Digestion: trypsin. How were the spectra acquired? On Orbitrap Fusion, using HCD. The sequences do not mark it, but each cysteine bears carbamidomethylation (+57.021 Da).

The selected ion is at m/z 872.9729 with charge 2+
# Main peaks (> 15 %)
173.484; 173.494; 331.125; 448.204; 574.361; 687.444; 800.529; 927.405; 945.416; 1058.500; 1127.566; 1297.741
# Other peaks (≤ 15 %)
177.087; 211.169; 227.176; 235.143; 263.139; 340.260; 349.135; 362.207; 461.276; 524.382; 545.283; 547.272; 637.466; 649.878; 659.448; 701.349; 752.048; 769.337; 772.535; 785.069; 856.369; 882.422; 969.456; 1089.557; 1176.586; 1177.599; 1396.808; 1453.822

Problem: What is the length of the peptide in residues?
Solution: 17 residues.

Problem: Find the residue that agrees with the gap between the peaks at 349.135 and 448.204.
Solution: The observed gap, 99.069, agrees with the residue mass of valine (V), 99.068.

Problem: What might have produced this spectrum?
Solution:
* LLIYAILPDGEVVGDSA	99%

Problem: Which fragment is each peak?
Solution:
177.087: y2
227.176: b2
331.125: y4-18
340.260: b3
349.135: y4
448.204: y5
461.276: int(LIYA)
547.272: y6
574.361: b5
659.448: a6
687.444: b6
772.535: a7
800.529: b7
927.405: y10-18
945.416: y10
1058.500: y11
1297.741: b12
1396.808: b13
1453.822: b14